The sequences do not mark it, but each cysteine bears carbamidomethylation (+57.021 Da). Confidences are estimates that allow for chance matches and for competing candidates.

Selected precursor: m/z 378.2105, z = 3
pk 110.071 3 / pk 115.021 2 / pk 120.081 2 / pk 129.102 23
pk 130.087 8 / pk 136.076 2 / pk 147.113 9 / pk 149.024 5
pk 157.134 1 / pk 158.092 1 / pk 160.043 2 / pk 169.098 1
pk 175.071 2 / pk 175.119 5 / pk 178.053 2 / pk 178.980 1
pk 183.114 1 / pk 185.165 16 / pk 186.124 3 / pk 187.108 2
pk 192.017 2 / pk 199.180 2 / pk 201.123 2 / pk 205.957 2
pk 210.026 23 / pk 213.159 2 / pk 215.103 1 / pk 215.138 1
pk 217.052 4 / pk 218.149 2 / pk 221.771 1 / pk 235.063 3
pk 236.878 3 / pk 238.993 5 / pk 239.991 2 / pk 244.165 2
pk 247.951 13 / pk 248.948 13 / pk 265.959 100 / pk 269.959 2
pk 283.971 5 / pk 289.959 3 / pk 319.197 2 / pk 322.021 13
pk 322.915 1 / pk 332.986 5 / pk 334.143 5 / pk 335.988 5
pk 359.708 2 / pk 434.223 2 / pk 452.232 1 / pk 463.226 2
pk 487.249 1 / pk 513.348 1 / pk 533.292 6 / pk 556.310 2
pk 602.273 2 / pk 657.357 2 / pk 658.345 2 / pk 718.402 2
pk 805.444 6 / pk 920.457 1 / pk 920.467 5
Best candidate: LVDSGKVDTAK (confidence 99%)
Mods: none | Monoisotopic mass: 1131.6136 Da | Backbone bonds with an ion: 8 of 10 | Observed mass: 1131.610 Da
Matched peaks:
147.113,y1
218.149,y2
319.197,y3
434.223,y4
533.292,y5
718.402,y7
359.708,y7^2+
805.444,y8
920.467,y9
213.159,b2
129.102,y1-H2O
130.087,y1-NH3
201.123,y2-NH3
185.165,a2

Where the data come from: The proteins were cleaved with trypsin. The data come from Orbitrap Fusion. The peak lists were processed by MaxQuant, which moves fragments of known charge to their 1+ m/z.